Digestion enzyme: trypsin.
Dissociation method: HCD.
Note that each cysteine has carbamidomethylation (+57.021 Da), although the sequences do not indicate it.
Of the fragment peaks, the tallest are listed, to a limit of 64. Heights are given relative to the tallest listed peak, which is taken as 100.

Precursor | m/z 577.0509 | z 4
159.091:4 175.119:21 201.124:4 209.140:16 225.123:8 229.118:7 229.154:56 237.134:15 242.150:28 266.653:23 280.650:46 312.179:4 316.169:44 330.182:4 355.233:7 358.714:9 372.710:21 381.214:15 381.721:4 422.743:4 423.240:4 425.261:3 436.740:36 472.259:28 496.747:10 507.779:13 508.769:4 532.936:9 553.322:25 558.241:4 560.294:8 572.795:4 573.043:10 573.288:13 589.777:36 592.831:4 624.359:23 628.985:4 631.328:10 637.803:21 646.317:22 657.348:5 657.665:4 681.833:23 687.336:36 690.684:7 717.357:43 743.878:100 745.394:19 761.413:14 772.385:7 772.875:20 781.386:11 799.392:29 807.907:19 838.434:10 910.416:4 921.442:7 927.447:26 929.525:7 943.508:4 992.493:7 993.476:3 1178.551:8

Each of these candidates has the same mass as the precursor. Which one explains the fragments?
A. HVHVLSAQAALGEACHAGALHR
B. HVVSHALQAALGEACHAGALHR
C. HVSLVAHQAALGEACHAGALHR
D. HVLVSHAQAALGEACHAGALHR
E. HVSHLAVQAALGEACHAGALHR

Answer: B
Totals of matched b and y ions: 25 for A, 30 for B, 25 for C, 25 for D and 25 for E.

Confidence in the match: 99%
Ions assigned: 280.650 b5++, 316.169 b6++, 717.357 y14++, 589.777 y11++, 436.740 b8++, 472.259 b9++, 242.150 int LQ, 553.322 y5, 624.359 y6, 681.833 y13++, 646.317 y12++, 175.119 y1, 372.710 b7++, 637.803 y12-NH3++, 772.875 b15++, 209.140 a2, 381.214 y7++, 237.134 b2, 761.413 y7, 507.779 b10++, 781.386 y15++, 631.328 b6, 496.747 y9++, 573.043 parent-NH3++++ isotope, 1178.551 y11, 560.294 b5, 921.442 y8, 772.385 y15-H2O++, 992.493 y9, 657.348 b13++, 423.240 b4, 312.179 y2, 592.831 b12++, 572.795 parent-NH3++++, 943.508 b9, 425.261 y3